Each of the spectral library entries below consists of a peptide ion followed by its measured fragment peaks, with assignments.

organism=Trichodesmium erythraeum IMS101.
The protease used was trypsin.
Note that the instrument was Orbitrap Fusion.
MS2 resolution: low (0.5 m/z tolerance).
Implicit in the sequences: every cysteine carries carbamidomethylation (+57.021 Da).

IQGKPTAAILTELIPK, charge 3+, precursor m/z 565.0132
128.82 12
129.22 19
136.12 25
147.06 20 y1
197.11 10
199.17 21
225.10 12 b2-17
226.17 20
227.04 13
231.09 16
233.14 56
242.13 39 b2
244.16 100 y2
245.16 15
261.15 13
326.15 11
341.18 24
342.17 13
344.11 45
355.20 10
356.18 18
357.18 19 y3
367.18 14
370.18 12
384.17 13 b8^2
404.18 11
427.25 15 b4
429.22 14
439.24 15
441.22 21 b9^2
454.20 21
457.20 35
458.28 13
470.29 18 y4
480.34 10
482.25 12
518.17 11
526.24 18
538.75 10 b11-18^2
542.25 14
558.24 10
570.30 10
573.28 16
588.29 12
599.34 11 y5
637.23 14
639.34 10
688.28 27
696.38 11 b7
700.38 51 y6
701.40 17 y6 iso1
722.38 29
723.21 12
767.44 65 b8
768.40 24 b8 iso1
801.41 22
813.45 25 y7
814.47 18
835.48 13
880.48 36 b9
881.47 18 b9 iso1
964.50 14
1078.51 10
1079.52 21
Assignment confidence: almost certain

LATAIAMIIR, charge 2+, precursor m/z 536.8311
145.24 9
155.24 3
157.25 26 a2
158.21 3
173.24 10
175.24 14 y1
185.23 23 b2
186.24 2
191.20 5
198.27 2
219.19 3
226.19 6
227.28 2
241.24 4
268.24 16 b3-18
269.26 3
271.23 7 y2-17
286.23 15 b3
288.28 5 y2
311.28 9
312.32 3
316.20 6
329.31 3 a4
339.22 16 b4-18
340.28 3
357.24 7 b4
383.22 3 y3-18
384.29 4 y3-17
401.34 11 y3
402.31 2 y3 iso1
425.30 2
429.29 3
435.79 4
470.29 2 b5
471.30 5
471.80 3
521.23 4
532.38 31 y4
533.37 8 y4 iso1
586.36 2 y5-17
603.40 100 y5
604.37 31 y5 iso1
605.34 5
668.29 6
716.46 74 y6
717.43 28 y6 iso1
718.43 4
765.34 8
766.31 3
767.37 2
787.51 45 y7
788.47 18 y7 iso1
789.43 4
844.48 3
852.40 6
853.38 3
888.52 57 y8
889.51 26 y8 iso1
890.48 6
898.48 5
941.52 4 y9-18
942.54 3
959.55 17 y9
960.50 8 y9 iso1
Assignment confidence: almost certain

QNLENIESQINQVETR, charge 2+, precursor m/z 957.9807
128.85 22
175.03 16 y1
225.15 20 b2-18
226.06 15
243.12 39 b2
276.14 33 y2
339.17 23 b3-17
340.15 15
356.17 23 b3
357.08 36
372.11 16
405.21 29 y3
410.22 15
444.50 17
468.10 25 b4-17
537.16 16
554.16 18
566.33 27
582.16 24 b5-17
591.09 23
639.40 15
684.27 15 a6
685.32 22
687.32 17
695.26 29 b6-17
729.39 18 y6-17
740.36 16
746.43 50 y6
747.38 19 y6 iso1
758.61 24
787.17 15
795.53 21
801.96 34
819.02 50
820.57 15
822.32 16
829.37 15
836.53 19
859.45 37 y7
876.66 51
894.24 25 y15^2
898.27 41
913.40 20
939.88 16
948.93 23 precursor-18^2
972.23 39
974.00 17
979.13 17
979.64 28
988.55 18
1065.81 19
1074.49 94 y9
1075.51 49 y9 iso1
1186.46 17 y10-17
1193.71 19
1203.58 100 y10
1204.64 34 y10 iso1
1214.50 19
1316.65 31 y11
1317.58 27 y11 iso1
1431.44 17
1559.71 18 y13
1798.73 17
1819.28 15
Assignment confidence: almost certain